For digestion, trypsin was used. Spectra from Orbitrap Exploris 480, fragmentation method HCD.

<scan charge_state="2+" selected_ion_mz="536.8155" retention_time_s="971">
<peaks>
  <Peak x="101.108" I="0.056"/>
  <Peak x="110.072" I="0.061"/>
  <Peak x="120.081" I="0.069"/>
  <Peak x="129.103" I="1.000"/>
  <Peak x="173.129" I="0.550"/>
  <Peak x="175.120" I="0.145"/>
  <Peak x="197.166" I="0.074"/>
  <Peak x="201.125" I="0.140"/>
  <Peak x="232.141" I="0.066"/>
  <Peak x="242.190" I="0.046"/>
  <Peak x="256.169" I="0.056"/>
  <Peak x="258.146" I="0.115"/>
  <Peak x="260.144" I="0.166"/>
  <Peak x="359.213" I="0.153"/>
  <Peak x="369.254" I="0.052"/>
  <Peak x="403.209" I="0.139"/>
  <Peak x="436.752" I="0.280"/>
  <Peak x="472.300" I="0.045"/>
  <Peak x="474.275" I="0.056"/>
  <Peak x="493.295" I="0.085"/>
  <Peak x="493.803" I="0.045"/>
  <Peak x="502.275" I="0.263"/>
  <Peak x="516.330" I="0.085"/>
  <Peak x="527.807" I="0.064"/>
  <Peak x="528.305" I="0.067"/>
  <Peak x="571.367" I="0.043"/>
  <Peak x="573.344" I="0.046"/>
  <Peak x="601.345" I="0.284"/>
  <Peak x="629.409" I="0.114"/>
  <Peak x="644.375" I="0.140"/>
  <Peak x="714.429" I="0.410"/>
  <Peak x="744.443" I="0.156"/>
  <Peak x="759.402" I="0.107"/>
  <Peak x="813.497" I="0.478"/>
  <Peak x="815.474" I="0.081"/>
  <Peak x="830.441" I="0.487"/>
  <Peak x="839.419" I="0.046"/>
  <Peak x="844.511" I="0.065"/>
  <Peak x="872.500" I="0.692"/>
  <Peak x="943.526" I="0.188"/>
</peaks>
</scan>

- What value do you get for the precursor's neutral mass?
  1071.616 Da, calculated as (m/z − 1.00728) × 2.

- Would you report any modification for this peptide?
  None to report.

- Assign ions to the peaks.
  813.50 [y9] | 714.43 [y8] | 601.35 [y7] | 502.28 [y6] | 260.14 [b2] | 359.21 [b3] | 175.12 [y1] | 403.21 [y5] | 528.31 [parent-17^2+] | 232.14 [y2] | 101.11 [immonium K] | 256.17 [int. VVG] | 369.25 [int. LVVG] | 472.30 [b4] | 571.37 [b5]

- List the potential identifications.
  1. MKVLVVGGGGR: high, 90%

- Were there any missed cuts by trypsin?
  The count is 1, after K2.

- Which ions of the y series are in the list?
  y1, y2, y5, y6, y7, y8 and y9.

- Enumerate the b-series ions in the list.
  b2, b3, b4 and b5.

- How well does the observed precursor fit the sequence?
  The theoretical value, m/z 536.8184, yields a relative error of -5.4 ppm.